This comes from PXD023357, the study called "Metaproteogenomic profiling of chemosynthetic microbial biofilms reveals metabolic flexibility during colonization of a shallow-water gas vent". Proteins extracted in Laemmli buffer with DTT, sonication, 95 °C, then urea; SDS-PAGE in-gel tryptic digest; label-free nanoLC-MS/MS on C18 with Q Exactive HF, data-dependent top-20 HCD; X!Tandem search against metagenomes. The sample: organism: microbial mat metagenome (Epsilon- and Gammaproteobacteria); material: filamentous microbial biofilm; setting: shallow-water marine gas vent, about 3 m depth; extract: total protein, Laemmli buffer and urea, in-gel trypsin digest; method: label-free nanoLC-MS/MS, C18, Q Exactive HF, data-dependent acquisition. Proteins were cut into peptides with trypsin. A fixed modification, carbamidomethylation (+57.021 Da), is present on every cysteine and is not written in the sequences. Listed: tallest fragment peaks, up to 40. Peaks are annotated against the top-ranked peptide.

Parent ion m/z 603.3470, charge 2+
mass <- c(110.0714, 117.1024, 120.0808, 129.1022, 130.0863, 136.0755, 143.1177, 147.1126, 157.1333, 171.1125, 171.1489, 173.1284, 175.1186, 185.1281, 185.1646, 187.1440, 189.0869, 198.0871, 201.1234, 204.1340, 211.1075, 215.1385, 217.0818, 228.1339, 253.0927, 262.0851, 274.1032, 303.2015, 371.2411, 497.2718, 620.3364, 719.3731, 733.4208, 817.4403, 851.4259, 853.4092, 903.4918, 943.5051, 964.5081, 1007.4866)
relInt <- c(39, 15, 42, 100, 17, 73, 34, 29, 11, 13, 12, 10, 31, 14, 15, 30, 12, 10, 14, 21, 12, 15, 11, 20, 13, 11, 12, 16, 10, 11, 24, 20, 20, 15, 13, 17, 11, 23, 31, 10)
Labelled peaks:
y1+: 147.1126
y2+: 204.1340
y3+: 303.2015
y8+: 817.4403
y9+: 964.5081
b8+: 903.4918
y1-H2O+: 129.1022
y1-NH3+: 130.0863
b3-H2O+: 371.2411
imm(F): 120.0808
Hits:
1) KLFGTQIDVGK, probability 0.99
Modifications: none
Calculated mass: 1204.6816 Da
Precursor mass error: -1.8 ppm
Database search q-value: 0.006
Observed mass: 1204.679 Da